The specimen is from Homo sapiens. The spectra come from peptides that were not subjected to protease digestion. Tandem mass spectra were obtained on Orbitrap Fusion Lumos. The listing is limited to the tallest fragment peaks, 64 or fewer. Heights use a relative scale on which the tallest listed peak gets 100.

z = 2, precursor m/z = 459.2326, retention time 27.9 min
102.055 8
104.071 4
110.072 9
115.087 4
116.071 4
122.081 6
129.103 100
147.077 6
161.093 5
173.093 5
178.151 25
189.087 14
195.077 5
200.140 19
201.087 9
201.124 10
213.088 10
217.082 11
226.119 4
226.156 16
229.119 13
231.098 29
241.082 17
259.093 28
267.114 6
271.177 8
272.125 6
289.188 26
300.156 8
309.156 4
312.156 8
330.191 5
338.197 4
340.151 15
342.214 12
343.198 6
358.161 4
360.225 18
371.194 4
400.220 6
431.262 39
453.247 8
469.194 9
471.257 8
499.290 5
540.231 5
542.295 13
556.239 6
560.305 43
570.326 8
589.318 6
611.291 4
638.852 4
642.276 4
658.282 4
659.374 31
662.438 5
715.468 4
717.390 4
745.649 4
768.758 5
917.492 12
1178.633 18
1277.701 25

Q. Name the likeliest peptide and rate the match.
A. EEVEAAKAA
Probability: 99%

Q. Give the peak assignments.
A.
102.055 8 a1
104.071 4 unknown
110.072 9 unknown
115.087 4 unknown
116.071 4 unknown
122.081 6 unknown
129.103 100 unknown
147.077 6 unknown
161.093 5 y2
173.093 5 unknown
178.151 25 unknown
189.087 14 unknown
195.077 5 unknown
200.140 19 unknown
201.087 9 unknown
201.124 10 unknown
213.088 10 unknown
217.082 11 unknown
226.119 4 unknown
226.156 16 unknown
229.119 13 unknown
231.098 29 a2
241.082 17 b2-H2O
259.093 28 b2
267.114 6 unknown
271.177 8 y3-H2O
272.125 6 int(EAA)
289.188 26 y3
300.156 8 int(VEA)
309.156 4 unknown
312.156 8 unknown
330.191 5 y7^2
338.197 4 unknown
340.151 15 b3-H2O
342.214 12 y4-H2O
343.198 6 y4-NH3
358.161 4 b3
360.225 18 y4
371.194 4 int(VEAA)
400.220 6 int(EAAK)
431.262 39 y5
453.247 8 unknown
469.194 9 b4-H2O
471.257 8 unknown
499.290 5 unknown
540.231 5 b5-H2O
542.295 13 y6-H2O
556.239 6 unknown
560.305 43 y6
570.326 8 unknown
589.318 6 unknown
611.291 4 unknown
638.852 4 unknown
642.276 4 unknown
658.282 4 unknown
659.374 31 y7
662.438 5 unknown
715.468 4 unknown
717.390 4 unknown
745.649 4 unknown
768.758 5 unknown
917.492 12 unknown
1178.633 18 unknown
1277.701 25 unknown

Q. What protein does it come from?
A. UBX domain-containing protein 4 (UBXN4, Q92575), residues 288 to 296.

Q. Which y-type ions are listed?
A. y2, y3, y4, y5, y6 and y7.

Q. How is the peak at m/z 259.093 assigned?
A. What appears at m/z 259.093 is b2, namely the first 2 residues (EE), charge 1+.

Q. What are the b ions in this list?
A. b2 and b3.